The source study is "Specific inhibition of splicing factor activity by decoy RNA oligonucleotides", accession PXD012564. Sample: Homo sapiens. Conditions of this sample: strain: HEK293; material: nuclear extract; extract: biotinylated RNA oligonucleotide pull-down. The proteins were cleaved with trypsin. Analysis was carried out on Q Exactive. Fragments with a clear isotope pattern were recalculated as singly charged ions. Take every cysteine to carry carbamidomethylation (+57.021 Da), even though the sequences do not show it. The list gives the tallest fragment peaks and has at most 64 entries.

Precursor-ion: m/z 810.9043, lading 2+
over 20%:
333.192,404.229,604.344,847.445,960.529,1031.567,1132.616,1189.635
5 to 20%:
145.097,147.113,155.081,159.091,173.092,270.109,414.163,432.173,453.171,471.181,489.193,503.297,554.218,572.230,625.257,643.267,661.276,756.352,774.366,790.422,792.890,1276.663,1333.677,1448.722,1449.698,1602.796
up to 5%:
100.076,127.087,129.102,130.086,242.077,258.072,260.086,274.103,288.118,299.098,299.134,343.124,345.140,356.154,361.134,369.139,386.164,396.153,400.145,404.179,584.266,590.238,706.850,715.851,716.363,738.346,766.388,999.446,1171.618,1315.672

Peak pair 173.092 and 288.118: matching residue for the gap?
Difference 115.026, in line with aspartate (D) (residue mass 115.027).

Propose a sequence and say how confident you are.
ATDGSGTALGWTVAWK (confidence 0.99)

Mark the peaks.
y7: 847.445
y8: 960.529
y9: 1031.567
y11: 1189.635
y3: 404.229
y2: 333.192
y5: 604.344
y10: 1132.616
b8-H2O: 643.267
b2: 173.092
y12: 1276.663
y6: 790.422
a2: 145.097
y1: 147.113
b6-H2O: 471.181
b7-H2O: 572.230
y4: 503.297
b9-H2O: 756.352
y13: 1333.677
y14: 1448.722
b3-H2O: 270.109
b5-H2O: 414.163
b2-H2O: 155.081
b6: 489.193
W immonium: 159.091
b5: 432.173
b8: 661.276
b9: 774.366
y14-H2O 2+: 715.851
y1-NH3: 130.086
b4: 345.140
b3: 288.118
b7: 590.238
y11-H2O: 1171.618
internal-DGS: 260.086
a5: 404.179
y1-H2O: 129.102
b11-H2O: 999.446
internal-TDG: 274.103
internal-DGS-H2O: 242.077
internal-TDGS: 361.134
y13-H2O: 1315.672